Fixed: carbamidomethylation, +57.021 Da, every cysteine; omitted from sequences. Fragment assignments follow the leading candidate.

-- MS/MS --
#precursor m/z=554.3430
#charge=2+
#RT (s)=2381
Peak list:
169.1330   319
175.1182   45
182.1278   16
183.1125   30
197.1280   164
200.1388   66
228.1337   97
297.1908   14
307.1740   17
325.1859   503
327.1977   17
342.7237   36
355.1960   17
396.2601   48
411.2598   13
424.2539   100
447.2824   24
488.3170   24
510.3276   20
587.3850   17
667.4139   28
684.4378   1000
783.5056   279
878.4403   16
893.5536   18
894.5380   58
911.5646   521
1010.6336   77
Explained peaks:
175.1182: y1
488.3170: y4
587.3850: y5
684.4378: y6
342.7237: y6++
783.5056: y7
911.5646: y8
1010.6336: y9
197.1280: b2
325.1859: b3
424.2539: b4
667.4139: y6-NH3
893.5536: y8-H2O
894.5380: y8-NH3
447.2824: y8-H2O++
307.1740: b3-H2O
169.1330: a2
297.1908: a3
396.2601: a4
200.1388: int(VQ-CO)
228.1337: int(VQ)
411.2598: int(PVTL)
510.3276: int(PVTLV)
Candidates, best first:
1. PVQVPVTLVR: 0.90
Modified residues: none | Precursor error: -8.8 ppm | Explained intensity: 97% | Protein's organism: Homo sapiens | Precursor neutral mass: 1106.671 Da | Order not fixed by the main ion series: T7-V9

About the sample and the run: In terms of species, the sample is from Homo sapiens. Fragmented using HCD.